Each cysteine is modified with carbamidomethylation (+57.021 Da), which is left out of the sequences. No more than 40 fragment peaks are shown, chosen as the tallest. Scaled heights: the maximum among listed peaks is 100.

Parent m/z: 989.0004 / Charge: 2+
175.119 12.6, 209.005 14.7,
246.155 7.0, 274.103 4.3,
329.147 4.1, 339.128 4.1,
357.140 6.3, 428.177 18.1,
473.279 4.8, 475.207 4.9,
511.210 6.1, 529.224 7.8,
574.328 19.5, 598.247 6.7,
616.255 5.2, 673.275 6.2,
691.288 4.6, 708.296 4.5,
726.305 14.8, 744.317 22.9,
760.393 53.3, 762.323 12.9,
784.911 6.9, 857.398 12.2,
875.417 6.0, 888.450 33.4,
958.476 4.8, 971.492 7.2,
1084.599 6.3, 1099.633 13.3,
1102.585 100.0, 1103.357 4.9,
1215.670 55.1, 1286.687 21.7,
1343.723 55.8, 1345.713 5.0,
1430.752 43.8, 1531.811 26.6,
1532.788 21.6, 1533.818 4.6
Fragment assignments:
1102.585: y10
1343.723: y13
1215.670: y11
760.393: y7
1430.752: y14
888.450: y8
1531.811: y15
744.317: b9-H2O
574.328: y5
428.177: b5-H2O
762.323: b9
175.119: y1
857.398: b10-H2O
529.224: b6-H2O
971.492: y9-H2O
246.155: y2
673.275: b8-H2O
616.255: b7-H2O
473.279: y4
691.288: b8
274.103: int TDG
Top candidate: ATDGTTSGAILTQGETNLAR
Match probability: 0.99
Modifications: none
Chemical formula: C80H137N25O33
Backbone bonds with an ion: 12 of 19
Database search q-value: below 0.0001
Source protein: Aminopeptidase N (WL73_08820, A0A107GA28)
Location: 200-219
Stretches of unproven order: A1-T5, L11-T12, G14-E15, N17-L18

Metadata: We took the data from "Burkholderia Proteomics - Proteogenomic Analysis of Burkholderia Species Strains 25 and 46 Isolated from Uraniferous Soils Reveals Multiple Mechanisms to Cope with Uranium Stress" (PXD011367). The material is from Burkholderia sp. H5.7(2011). Experimental condition: strain: SRS-46; genome: SAMN08567954; material: cells; treatment: uranyl nitrate; dose: 1000 µM uranium; time: 1 day; medium: 4 M medium with 0.04% yeast extract. The sample was digested using trypsin. The measurements were made on Q Exactive.